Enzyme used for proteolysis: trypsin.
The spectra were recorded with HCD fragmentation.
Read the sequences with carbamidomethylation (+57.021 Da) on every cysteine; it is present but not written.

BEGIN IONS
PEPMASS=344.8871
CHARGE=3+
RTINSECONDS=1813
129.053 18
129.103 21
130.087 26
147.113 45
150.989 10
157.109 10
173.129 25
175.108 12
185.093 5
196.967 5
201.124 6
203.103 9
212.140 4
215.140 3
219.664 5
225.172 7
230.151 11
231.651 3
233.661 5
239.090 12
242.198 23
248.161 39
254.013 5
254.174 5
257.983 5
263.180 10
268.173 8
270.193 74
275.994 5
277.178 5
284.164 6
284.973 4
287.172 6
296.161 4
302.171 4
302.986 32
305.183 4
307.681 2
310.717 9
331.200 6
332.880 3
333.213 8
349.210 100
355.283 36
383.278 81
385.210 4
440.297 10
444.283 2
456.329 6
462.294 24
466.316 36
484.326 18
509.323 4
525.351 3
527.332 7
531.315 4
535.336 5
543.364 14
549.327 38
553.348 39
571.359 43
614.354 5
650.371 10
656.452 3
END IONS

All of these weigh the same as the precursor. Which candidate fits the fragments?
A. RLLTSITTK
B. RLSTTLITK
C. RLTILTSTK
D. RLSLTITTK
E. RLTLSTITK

A fits best.

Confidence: 0.99
Fragment ions: 129.103 y1-H2O; 130.087 y1-NH3; 147.113 y1; 173.129 int(SI-CO); 175.108 y3 2+; 185.093 int(TT-H2O); 201.124 int(SI); 203.103 int(TT); 215.140 int(LT); 230.151 y2-H2O; 231.651 y4 2+; 233.661 b4-H2O 2+; 242.198 a2; 248.161 y2; 270.193 b2; 277.178 b5-H2O 2+; 284.164 int(LTS-H2O); 302.171 int(LTS); 331.200 y3-H2O; 349.210 y3; 355.283 a3; 383.278 b3; 444.283 y4-H2O; 456.329 a4; 462.294 y4; 466.316 b4-H2O; 484.326 b4; 531.315 y5-H2O; 543.364 a5; 549.327 y5; 553.348 b5-H2O; 571.359 b5; 650.371 y6